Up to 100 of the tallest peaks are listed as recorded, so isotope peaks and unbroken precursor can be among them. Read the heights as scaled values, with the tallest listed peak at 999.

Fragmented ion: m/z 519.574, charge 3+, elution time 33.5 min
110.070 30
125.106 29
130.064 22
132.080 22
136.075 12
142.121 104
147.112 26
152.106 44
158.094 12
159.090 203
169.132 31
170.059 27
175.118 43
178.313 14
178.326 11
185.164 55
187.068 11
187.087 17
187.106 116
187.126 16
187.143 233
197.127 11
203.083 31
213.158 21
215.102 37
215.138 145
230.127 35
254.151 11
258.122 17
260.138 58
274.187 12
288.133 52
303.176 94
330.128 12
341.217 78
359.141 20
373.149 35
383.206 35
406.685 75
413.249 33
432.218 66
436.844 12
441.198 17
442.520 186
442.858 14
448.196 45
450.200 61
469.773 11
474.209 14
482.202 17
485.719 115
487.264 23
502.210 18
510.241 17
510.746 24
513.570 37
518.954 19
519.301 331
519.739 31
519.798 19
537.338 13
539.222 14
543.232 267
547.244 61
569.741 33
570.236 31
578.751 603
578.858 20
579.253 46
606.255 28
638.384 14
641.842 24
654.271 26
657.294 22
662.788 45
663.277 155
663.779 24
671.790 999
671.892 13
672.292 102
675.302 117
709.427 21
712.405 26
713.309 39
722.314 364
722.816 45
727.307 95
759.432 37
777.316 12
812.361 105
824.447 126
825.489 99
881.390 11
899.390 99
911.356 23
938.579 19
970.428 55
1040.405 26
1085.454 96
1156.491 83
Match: LTWADASHQDEQR
Confidence: 0.99
PTMs: none; Chemical formula: C65H97N21O24; Bond coverage: 12 of 12; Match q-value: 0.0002; Precursor neutral mass: 1555.700 Da; Stretches of unproven order: none
Ions assigned:
imm(H) 110.070
y1-NH3 158.094
imm(W) 159.090
y1 175.118
a2 187.143
b2-H2O 197.127
b2 215.138
int. WA-CO 230.127
int. WA 258.122
int. TW-CO 260.138
int. TW 288.133
y2 303.176
int. WAD 373.149
b3-H2O 383.206
y6++ 406.685
y3 432.218
y7-H2O++ 441.198
y11+++ 448.196
y7++ 450.200
y8++ 485.719
precursor-H2O+++ 513.570
y9++ 543.232
y4 547.244
y10-H2O++ 569.741
y10-NH3++ 570.236
y10++ 578.751
y10++ iso1 579.253
y5-H2O 657.294
y11-H2O++ 662.788
y11-NH3++ 663.277
y11-NH3++ iso1 663.779
y11++ 671.790
y11++ iso1 672.292
y5 675.302
y12-H2O++ 713.309
y12++ 722.314
y12++ iso1 722.816
y6 812.361
y7-H2O 881.390
y7 899.390
y8 970.428
y9 1085.454
y10 1156.491
Another precursor seems to contribute: DVDATPVPPK, 2+, precursor 519.78. Ions: y1 147.112, b2 215.102, b3 330.128, y3 341.217, b5 502.210, y5 537.338, y6 638.384, y8 824.447

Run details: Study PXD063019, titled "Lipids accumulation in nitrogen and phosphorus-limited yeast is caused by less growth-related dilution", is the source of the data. Organisms in this study: Yarrowia lipolytica and Rhodotorula toruloides. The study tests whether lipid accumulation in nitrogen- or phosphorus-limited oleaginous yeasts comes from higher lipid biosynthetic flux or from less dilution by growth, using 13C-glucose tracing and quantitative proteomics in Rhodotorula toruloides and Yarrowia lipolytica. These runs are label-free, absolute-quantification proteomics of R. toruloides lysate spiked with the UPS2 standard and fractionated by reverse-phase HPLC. Sample details: strain: IFO0880; material: cells; method: label-free data-dependent acquisition, Orbitrap Fusion Lumos. The peptides come from proteins digested with trypsin. Fragmentation was carried out by HCD.